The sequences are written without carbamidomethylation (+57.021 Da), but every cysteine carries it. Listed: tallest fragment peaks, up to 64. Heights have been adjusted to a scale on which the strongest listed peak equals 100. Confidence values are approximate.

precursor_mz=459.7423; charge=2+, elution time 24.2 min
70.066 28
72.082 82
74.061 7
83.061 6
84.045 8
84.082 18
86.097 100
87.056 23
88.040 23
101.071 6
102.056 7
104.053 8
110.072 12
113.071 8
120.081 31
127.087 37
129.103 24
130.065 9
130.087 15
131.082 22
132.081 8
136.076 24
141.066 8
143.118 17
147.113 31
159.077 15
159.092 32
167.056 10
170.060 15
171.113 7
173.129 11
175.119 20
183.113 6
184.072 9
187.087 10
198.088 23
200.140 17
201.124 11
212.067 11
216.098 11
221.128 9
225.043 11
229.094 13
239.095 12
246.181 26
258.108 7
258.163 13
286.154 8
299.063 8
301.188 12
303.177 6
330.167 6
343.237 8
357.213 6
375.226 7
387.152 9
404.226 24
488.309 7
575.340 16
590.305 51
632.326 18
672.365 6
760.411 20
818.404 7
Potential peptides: {"ASGLWTQR": "very strong, 99%"}
Modified residues: none
Calculated monoisotopic mass: 917.4719 Da
Precursor mass error: -2.0 ppm
Bond coverage: 6 of 7
Precursor neutral mass: 917.470 Da
Cleavage: one end was not made by the enzyme
Explained peaks:
70.066 28 ?
72.082 82 ?
74.061 7 immonium T
83.061 6 ?
84.045 8 immonium Q-NH3
84.082 18 ?
86.097 100 immonium L/I
87.056 23 ?
88.040 23 ?
101.071 6 immonium Q
102.056 7 ?
104.053 8 ?
110.072 12 ?
113.071 8 ?
120.081 31 ?
127.087 37 ?
129.103 24 ?
130.065 9 ?
130.087 15 ?
131.082 22 a2
132.081 8 ?
136.076 24 ?
141.066 8 b2-H2O
143.118 17 ?
147.113 31 ?
159.077 15 b2
159.092 32 immonium W
167.056 10 ?
170.060 15 ?
171.113 7 ?
173.129 11 ?
175.119 20 y1
183.113 6 ?
184.072 9 ?
187.087 10 ?
198.088 23 b3-H2O
200.140 17 ?
201.124 11 ?
212.067 11 ?
216.098 11 b3
221.128 9 ?
225.043 11 ?
229.094 13 ?
239.095 12 ?
246.181 26 ?
258.108 7 ?
258.163 13 ?
286.154 8 y2-NH3
299.063 8 ?
301.188 12 ?
303.177 6 y2
330.167 6 ?
343.237 8 ?
357.213 6 ?
375.226 7 ?
387.152 9 ?
404.226 24 y3
488.309 7 ?
575.340 16 ?
590.305 51 y4
632.326 18 ?
672.365 6 ?
760.411 20 y6
818.404 7 ?

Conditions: The protease used was trypsin. The method of fragmentation was HCD.